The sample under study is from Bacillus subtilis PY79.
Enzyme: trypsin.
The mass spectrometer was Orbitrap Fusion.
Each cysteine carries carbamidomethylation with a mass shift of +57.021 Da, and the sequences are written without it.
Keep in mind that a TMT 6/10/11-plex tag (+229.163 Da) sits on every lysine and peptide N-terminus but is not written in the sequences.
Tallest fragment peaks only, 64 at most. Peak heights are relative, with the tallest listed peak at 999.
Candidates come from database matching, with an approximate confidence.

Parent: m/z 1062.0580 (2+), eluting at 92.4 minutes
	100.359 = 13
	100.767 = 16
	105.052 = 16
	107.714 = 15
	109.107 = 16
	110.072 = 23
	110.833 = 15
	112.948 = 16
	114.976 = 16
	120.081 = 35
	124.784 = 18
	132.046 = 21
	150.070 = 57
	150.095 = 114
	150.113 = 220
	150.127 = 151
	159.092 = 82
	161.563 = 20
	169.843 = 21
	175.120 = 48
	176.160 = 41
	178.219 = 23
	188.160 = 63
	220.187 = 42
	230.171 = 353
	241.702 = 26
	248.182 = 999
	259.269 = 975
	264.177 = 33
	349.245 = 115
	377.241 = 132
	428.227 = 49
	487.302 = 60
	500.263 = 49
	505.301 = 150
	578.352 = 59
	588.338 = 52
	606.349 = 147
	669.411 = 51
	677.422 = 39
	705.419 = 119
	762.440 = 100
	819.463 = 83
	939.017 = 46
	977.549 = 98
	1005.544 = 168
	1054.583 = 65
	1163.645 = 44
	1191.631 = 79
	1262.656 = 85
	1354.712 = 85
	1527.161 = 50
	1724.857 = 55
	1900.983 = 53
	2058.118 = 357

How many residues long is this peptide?
Residues: 16.

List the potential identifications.
* FQTVGGWWAQVM[+15.9949]LAQR (confidence 0.99)

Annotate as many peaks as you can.
120.081	imm. F
159.092	imm. W
175.120	y1
230.171	intact tag
349.245	a1
377.241	b1
487.302	y4
505.301	b2
578.352	a3
588.338	b3-H2O
606.349	b3
669.411	y6-CH4SO
677.422	a4
705.419	b4
762.440	b5
819.463	b6
977.549	a7
1005.544	b7
1054.583	y9-CH4SO
1191.631	b8
1262.656	b9
1354.712	y12-CH4SO

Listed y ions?
y1 and y4.

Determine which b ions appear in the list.
b1, b2, b3, b4, b5, b6, b7, b8 and b9.